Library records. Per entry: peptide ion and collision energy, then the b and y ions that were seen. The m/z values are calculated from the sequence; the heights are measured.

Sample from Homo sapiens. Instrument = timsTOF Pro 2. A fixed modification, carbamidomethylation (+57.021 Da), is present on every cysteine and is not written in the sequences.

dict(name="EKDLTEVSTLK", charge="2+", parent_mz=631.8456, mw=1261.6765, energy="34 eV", peaks=[(260.20, 30, "y(2)"), (373.17, 37, "b(3)"), (448.28, 81, "y(4)"), (486.26, 75, "b(4)"), (547.34, 12, "y(5)"), (676.39, 64, "y(6)"), (716.35, 49, "b(6)"), (777.44, 84, "y(7)"), (890.52, 100, "y(8)"), (902.45, 29, "b(8)"), (1003.49, 20, "b(9)"), (1005.55, 83, "y(9)"), (1133.64, 28, "y(10)")])

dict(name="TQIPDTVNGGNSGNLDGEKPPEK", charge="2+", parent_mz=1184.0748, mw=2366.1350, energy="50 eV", peaks=[(343.20, 100, "b(3)"), (470.26, 57, "y(4)"), (755.39, 50, "b(7)"), (784.42, 27, "y(7)"), (1184.55, 70, "b(12)"), (1441.69, 7, "y(14)")])

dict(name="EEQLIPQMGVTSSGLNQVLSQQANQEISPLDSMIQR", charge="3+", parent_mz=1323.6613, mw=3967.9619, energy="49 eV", peaks=[(387.15, 43, "b(3)"), (500.24, 33, "b(4)"), (613.32, 100, "b(5)"), (634.33, 34, "y(5)"), (708.86, 29, "y(12) 2+"), (959.50, 20, "y(8)"), (972.98, 43, "y(17) 2+"), (1046.53, 27, "y(9)"), (1226.61, 24, "b(11)"), (1422.71, 55, "y(26) 2+"), (1570.78, 36, "b(15)")])

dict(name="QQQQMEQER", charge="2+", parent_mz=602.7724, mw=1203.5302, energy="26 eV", peaks=[(304.16, 45, "y(2)"), (432.22, 32, "y(3)"), (513.24, 82, "b(4)"), (561.26, 57, "y(4)"), (692.30, 65, "y(5)"), (820.36, 50, "y(6)"), (901.38, 21, "b(7)"), (948.42, 100, "y(7)"), (1030.43, 53, "b(8)")])

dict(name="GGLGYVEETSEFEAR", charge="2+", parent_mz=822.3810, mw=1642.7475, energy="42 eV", peaks=[(285.16, 76, "b(4)"), (375.20, 65, "y(3)"), (547.29, 65, "b(6)"), (676.33, 44, "b(7)"), (738.34, 100, "y(6)"), (839.39, 60, "y(7)"), (968.43, 65, "y(8)"), (1097.47, 13, "y(9)"), (1196.54, 41, "y(10)"), (1359.61, 31, "y(11)"), (1416.63, 26, "y(12)")])

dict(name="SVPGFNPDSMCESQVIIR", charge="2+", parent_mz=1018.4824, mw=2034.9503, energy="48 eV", peaks=[(284.16, 92, "b(3)"), (288.20, 55, "y(2)"), (401.29, 78, "y(3)"), (488.25, 58, "b(5)"), (500.36, 60, "y(4)"), (715.45, 72, "y(6)"), (844.49, 56, "y(7)"), (1004.52, 20, "y(8)"), (1135.56, 100, "y(9)"), (1222.59, 40, "y(10)"), (1337.62, 43, "y(11)"), (1434.67, 49, "y(12)")])

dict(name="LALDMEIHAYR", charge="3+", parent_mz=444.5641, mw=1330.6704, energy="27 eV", peaks=[(273.64, 17, "y(4) 2+"), (338.18, 39, "y(2)"), (394.71, 34, "y(6) 2+"), (409.22, 88, "y(3)"), (460.23, 59, "y(7) 2+"), (517.74, 54, "y(8) 2+"), (546.28, 100, "y(4)"), (574.28, 40, "y(9) 2+"), (579.29, 37, "b(10) 2+"), (659.36, 76, "y(5)"), (788.40, 61, "y(6)"), (919.45, 39, "y(7)"), (1034.47, 35, "y(8)")])

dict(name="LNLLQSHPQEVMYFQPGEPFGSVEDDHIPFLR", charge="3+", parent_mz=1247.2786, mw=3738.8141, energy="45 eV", peaks=[(532.32, 44, "y(4)"), (806.45, 11, "b(7)"), (907.94, 64, "y(16) 2+"), (956.47, 100, "y(17) 2+"), (1020.49, 61, "y(18) 2+"), (1300.14, 51, "b(23) 2+"), (1327.66, 26, "y(11)"), (1390.71, 20, "b(12)")])

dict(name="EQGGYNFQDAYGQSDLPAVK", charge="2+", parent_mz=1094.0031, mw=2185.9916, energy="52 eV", peaks=[(258.11, 7, "b(2)"), (414.27, 70, "y(4)"), (527.36, 72, "y(5)"), (535.21, 79, "b(5)"), (649.26, 7, "b(6)"), (729.41, 44, "y(7)"), (796.33, 35, "b(7)"), (914.49, 33, "y(9)"), (924.38, 45, "b(8)"), (1039.41, 18, "b(9)"), (1077.56, 60, "y(10)"), (1110.45, 94, "b(10)"), (1148.59, 44, "y(11)"), (1391.68, 100, "y(13)")])

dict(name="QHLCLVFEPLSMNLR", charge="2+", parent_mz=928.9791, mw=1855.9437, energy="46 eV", peaks=[(266.12, 44, "b(2)"), (379.21, 81, "b(3)"), (539.24, 64, "b(4)"), (652.32, 67, "b(5)"), (751.39, 100, "b(6)"), (830.46, 59, "y(7)"), (898.46, 71, "b(7)"), (959.50, 17, "y(8)"), (1027.50, 65, "b(8)"), (1106.57, 97, "y(9)"), (1205.63, 53, "y(10)"), (1478.75, 34, "y(12)")])

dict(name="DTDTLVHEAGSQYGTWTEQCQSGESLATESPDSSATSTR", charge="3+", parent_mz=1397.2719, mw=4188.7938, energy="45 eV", peaks=[(464.25, 97, "y(4)"), (645.31, 59, "b(6)"), (709.32, 89, "b(13) 2+"), (921.43, 34, "y(9)"), (1008.46, 76, "y(10)"), (1204.51, 100, "b(21) 2+"), (1238.55, 45, "y(12)"), (1254.56, 97, "b(12)"), (1308.06, 63, "y(24) 2+"), (1417.62, 51, "b(13)"), (1527.16, 81, "b(28) 2+")])